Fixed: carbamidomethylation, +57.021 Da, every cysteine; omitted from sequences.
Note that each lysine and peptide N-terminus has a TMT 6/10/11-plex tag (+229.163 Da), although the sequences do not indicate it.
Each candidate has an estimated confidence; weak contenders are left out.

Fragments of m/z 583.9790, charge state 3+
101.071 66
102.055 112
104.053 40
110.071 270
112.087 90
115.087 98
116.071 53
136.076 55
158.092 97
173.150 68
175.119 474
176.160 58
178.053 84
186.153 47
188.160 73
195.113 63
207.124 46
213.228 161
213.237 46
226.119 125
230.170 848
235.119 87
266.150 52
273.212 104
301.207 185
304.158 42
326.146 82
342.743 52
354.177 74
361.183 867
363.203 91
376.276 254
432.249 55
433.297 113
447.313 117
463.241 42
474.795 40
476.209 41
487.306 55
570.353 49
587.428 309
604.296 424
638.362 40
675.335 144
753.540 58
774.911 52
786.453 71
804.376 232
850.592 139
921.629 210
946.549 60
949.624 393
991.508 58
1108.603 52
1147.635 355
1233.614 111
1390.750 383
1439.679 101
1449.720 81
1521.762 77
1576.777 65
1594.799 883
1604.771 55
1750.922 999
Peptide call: AMGDAEIKDGER [0.99]
PTMs: only the fixed ones; Formula: C67[13C]8H126N18[15N]2O25S; Calculated mass: 1748.9133 Da; Mass error: +1.1 ppm; Share of listed intensity explained: 36%; Backbone bonds with an ion: 9 of 11; Source protein: Coatomer subunit beta' (COPB2, P35606); Precursor neutral mass: 1748.915 Da; Order not shown by the fragments: G3-D4, I7-K8
Fragment assignments:
101.071 66 unknown
102.055 112 immonium E
104.053 40 immonium M
110.071 270 unknown
112.087 90 immonium R-NH3
115.087 98 unknown
116.071 53 unknown
136.076 55 unknown
158.092 97 y1-NH3
173.150 68 unknown
175.119 474 y1
176.160 58 unknown
178.053 84 unknown
186.153 47 unknown
188.160 73 unknown
195.113 63 unknown
207.124 46 unknown
213.228 161 unknown
213.237 46 unknown
226.119 125 unknown
230.170 848 tag ion
235.119 87 unknown
266.150 52 unknown
273.212 104 a1
301.207 185 b1
304.158 42 y2
326.146 82 unknown
342.743 52 unknown
354.177 74 unknown
361.183 867 y3
363.203 91 unknown
376.276 254 unknown
432.249 55 b2
433.297 113 unknown
447.313 117 unknown
463.241 42 unknown
474.795 40 unknown
476.209 41 y4
487.306 55 unknown
570.353 49 unknown
587.428 309 unknown
604.296 424 b4
638.362 40 unknown
675.335 144 b5
753.540 58 unknown
774.911 52 unknown
786.453 71 unknown
804.376 232 b6
850.592 139 unknown
921.629 210 unknown
946.549 60 y6
949.624 393 unknown
991.508 58 unknown
1108.603 52 unknown
1147.635 355 unknown
1233.614 111 unknown
1390.750 383 unknown
1439.679 101 unknown
1449.720 81 y11
1521.762 77 unknown
1576.777 65 unknown
1594.799 883 unknown
1604.771 55 unknown
1750.922 999 unknown

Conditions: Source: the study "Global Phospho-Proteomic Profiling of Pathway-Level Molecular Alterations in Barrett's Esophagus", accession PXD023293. Species of origin: Homo sapiens. Conditions of this sample: material: esophageal biopsy; multiplexed: Barrett's esophagus, paired adjacent normal and non-Barrett's control biopsies. The proteins were cleaved with trypsin. Instrument used: Q Exactive HF-X. Note that fragments of known charge are reported as if singly charged.